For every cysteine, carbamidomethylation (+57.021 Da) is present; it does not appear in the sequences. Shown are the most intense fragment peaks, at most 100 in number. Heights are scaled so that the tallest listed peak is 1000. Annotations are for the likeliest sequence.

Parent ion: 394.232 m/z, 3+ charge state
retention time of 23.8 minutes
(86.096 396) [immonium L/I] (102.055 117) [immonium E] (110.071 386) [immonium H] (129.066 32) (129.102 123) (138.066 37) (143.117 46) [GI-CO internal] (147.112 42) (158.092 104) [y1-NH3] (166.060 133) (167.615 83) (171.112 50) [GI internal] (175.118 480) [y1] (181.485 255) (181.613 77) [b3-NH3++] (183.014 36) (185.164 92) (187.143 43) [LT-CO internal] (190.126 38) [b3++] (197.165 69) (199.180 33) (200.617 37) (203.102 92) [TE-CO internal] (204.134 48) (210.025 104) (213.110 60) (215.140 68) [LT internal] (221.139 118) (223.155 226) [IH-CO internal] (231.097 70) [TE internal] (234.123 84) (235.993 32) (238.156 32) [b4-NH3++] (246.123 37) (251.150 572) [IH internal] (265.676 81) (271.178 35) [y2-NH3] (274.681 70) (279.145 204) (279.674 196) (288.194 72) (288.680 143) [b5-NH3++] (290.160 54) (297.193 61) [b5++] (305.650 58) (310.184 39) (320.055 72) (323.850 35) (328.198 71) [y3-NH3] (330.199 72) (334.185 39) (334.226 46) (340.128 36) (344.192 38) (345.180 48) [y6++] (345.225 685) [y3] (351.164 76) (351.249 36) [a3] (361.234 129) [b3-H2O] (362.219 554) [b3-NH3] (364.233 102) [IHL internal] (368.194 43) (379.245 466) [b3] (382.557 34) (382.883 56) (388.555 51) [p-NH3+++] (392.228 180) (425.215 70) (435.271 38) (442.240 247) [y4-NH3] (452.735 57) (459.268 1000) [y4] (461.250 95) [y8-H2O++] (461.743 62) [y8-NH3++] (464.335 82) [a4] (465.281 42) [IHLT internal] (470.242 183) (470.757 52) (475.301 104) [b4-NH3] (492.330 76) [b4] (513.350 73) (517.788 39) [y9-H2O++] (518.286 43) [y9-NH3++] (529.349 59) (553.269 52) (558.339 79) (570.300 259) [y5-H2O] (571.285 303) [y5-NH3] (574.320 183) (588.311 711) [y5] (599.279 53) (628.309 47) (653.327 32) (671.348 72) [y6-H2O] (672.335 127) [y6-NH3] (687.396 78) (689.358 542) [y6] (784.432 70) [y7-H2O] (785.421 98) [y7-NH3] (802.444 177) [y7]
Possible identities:
  KIHLTENGIR | 0.99
Modifications: none; Calculated monoisotopic mass: 1179.6724 Da; Share of listed intensity explained: 70%; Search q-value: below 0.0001; Protein: Leucine--tRNA ligase, cytoplasmic (LARS1, Q9P2J5); Residues: 1155-1164; Taxon: Homo sapiens; Neutral mass: 1179.674 Da; Order not fixed by the main ion series: K1-H3, G8-I9

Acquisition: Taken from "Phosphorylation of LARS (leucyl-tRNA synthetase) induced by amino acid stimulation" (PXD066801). Source species: Homo sapiens. The study asks which post-translational modifications leucyl-tRNA synthetase (LARS) acquires when cells are stimulated with amino acids, linked to its lysosomal, mTORC1-activating role. FLAG-tagged LARS expressed in HEK293T cells was affinity-purified after 24 h amino acid starvation or after 1 h amino acid restimulation, and the LARS gel band was analysed for phosphorylation. Proteolytic enzyme: trypsin. The measurements were made on Orbitrap Eclipse.